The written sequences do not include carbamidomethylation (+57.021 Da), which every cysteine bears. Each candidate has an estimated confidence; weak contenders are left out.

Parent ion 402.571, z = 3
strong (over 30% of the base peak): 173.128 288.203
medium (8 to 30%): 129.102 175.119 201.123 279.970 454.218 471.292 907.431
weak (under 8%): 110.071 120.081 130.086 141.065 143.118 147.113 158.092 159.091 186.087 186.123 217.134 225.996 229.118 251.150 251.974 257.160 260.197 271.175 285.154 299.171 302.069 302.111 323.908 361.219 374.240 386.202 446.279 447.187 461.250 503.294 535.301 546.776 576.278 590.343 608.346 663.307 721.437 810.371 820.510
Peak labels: {"y1 +K": 147.11, "y2 +L": 260.20, "y3 +N": 374.24, "y4 +P": 471.29, "y5 +H": 608.35, "y6 +I": 721.44, "y6++": 361.22, "y7 +V": 820.51, "y8++ +A": 446.28, "y10++ +GG": 503.29, "b2 +SL": 201.12, "b5 +GGA": 386.20, "y1-H2O": 129.10, "y1-NH3": 130.09, "a2": 173.13, "internal GGA": 186.09, "internal GGAV": 285.15, "internal LGGA": 299.17, "immonium H": 110.07}
Best candidate: SLGGAVIHPNLK, very strong, 99%
Mods: none
Calculated mass: 1204.6928 Da
Intensity explained: 40%
Backbone bonds with an ion: 9 of 11
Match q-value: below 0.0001
Residues whose order the peaks leave open: S1-L2
Likely also present: IGKPFSDWQK [z=3] - y3 461.25, y4 576.28, y5 663.31, y7 907.43

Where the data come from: Digestion protease: trypsin. MS instrument: Q Exactive HF | fragmentation: HCD.